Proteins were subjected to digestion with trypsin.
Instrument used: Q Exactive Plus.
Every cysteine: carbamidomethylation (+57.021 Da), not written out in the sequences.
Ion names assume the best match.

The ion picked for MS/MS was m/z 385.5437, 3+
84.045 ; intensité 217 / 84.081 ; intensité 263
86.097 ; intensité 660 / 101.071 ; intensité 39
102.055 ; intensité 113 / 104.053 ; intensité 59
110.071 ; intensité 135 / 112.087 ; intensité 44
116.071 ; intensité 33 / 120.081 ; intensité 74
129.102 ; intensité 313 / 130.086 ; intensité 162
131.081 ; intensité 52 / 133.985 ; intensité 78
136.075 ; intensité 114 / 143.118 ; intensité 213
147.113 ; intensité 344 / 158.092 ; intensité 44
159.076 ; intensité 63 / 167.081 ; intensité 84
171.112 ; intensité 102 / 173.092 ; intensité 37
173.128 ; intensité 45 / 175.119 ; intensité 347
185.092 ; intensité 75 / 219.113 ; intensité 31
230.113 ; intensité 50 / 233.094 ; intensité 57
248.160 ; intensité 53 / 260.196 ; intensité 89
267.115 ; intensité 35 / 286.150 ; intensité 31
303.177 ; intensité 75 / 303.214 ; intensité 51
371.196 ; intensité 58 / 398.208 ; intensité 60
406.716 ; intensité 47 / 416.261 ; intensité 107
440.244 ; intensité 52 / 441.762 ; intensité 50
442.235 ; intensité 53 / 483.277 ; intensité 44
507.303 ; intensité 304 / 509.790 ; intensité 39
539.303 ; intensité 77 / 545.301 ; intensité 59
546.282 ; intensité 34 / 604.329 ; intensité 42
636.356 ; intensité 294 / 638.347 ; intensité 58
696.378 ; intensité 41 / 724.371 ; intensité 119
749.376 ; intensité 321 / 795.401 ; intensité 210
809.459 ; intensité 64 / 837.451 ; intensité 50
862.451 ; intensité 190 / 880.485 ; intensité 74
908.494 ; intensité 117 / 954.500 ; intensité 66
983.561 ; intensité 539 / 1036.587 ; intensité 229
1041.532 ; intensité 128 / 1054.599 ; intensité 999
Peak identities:
147.113  y1 +K
248.160  y2 +T
604.329  y5 +NEL
371.196  y6 2+ +H
406.716  y7 2+ +A
442.235  y8 2+ +A
954.500  y9 +A
1041.532  y10 +S
129.102  y1-H2O
130.086  y1-NH3
116.071  y2-NH3 2+
795.401  y7-NH3
173.128  a2
230.113  internal-SAA
84.045  immonium E-H2O
84.081  immonium K-NH3
86.097  immonium L/I
102.055  immonium E
110.071  immonium H
Putative IDs:
  ISAAAHNELTK (secure, 99%)
PTMs: none; Elemental formula: C49H83N15O17; Calculated monoisotopic mass: 1153.6091 Da; Explained intensity: 34%; Bond coverage: 8 of 10; Residues the ladder does not order: N7-L9